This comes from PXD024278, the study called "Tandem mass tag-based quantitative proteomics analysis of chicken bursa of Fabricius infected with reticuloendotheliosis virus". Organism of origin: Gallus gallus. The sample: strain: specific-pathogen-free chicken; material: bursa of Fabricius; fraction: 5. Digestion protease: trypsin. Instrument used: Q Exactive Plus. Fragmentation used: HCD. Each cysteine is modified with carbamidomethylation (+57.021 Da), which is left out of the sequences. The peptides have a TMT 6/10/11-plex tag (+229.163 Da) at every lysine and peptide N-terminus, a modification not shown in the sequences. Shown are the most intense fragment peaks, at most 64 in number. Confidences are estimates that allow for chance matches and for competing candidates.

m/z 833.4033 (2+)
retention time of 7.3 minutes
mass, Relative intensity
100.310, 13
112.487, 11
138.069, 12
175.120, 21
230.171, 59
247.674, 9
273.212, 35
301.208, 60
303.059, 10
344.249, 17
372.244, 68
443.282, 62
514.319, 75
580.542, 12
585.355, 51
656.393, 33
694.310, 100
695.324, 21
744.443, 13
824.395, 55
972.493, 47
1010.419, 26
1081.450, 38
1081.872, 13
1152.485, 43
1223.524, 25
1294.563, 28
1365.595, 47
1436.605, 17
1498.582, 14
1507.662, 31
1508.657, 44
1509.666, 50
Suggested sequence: AAAAAASNDSNSGSSR
Assignment confidence: 0.99
Runners-up: none in contention
PTMs: only the fixed ones | Explained intensity: 77% | Cleavages seen: 8 of 15 | From protein: RNA-binding protein 15 (RBM15, A0A8V1ABA2) | Position in protein: 53-68 | Species: Gallus gallus | Observed mass: 1664.792 Da | Residues whose order the peaks leave open: S7-D9, S10-S15
Assignments:
mz,ion
175.12,y1
230.17,tag ion
273.21,a1
301.21,b1
344.25,a2
372.24,b2
443.28,b3
514.32,b4
585.36,b5
656.39,b6
694.31,y7
824.40,p-H2O++
972.49,b9
1010.42,y10
1081.45,y11
1152.49,y12
1223.52,y13
1294.56,y14
1365.60,y15